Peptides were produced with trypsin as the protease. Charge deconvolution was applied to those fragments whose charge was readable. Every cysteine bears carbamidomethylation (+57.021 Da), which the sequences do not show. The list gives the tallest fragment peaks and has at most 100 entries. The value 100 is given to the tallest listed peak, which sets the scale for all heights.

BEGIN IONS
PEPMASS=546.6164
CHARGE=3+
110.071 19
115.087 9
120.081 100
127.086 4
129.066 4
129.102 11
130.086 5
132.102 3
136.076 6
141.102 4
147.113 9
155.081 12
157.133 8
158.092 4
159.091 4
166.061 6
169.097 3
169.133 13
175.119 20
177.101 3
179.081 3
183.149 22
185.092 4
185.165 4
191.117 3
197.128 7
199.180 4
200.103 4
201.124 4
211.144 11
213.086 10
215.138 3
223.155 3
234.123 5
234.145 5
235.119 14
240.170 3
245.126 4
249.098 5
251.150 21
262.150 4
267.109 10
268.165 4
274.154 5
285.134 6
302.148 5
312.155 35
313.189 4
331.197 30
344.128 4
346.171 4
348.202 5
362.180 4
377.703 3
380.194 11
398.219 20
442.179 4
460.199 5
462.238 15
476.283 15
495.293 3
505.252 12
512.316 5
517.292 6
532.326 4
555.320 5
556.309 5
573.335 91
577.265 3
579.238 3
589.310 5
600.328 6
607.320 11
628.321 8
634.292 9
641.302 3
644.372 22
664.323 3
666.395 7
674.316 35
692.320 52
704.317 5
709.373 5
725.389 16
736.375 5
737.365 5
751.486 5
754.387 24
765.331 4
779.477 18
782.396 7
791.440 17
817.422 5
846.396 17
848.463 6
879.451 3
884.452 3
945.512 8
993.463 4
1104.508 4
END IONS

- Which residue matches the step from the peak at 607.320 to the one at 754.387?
  The gap equals 147.067 and corresponds to phenylalanine (F), which has a residue mass of 147.068.

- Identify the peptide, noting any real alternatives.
  EHLLNFPLPDMPSK
Reliability: very high
Alternative assignments: n/a

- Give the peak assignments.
  y1 at 147.113, y2 at 234.145, y3 at 331.197, y4 at 462.238, y5 at 577.265, y6 at 674.316, y8 at 884.452, b2 at 267.109, b3 at 380.194, b5 at 607.320, b6 at 754.387, y1-H2O at 129.102, y1-NH3 at 130.086, y3-H2O at 313.189, b2-H2O at 249.098, b3-H2O at 362.180, b5-H2O at 589.310, b6-H2O at 736.375, b6-NH3 at 737.365, int PDM at 344.128, imm H at 110.071, imm F at 120.081

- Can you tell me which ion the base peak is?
  The ion observed at m/z 120.081 is imm F. It represents the immonium ion of phenylalanine.

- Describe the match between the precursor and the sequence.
  Against the calculated m/z of 546.6167, the error is -0.6 ppm.

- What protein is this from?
  Mini-chromosome maintenance complex-binding protein (SFRICE_000891, A0A2H1V9Y4, Spodoptera frugiperda), residues 199 to 212 (not unique: other genes encoding it, 1).

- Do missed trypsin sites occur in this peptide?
  None were missed.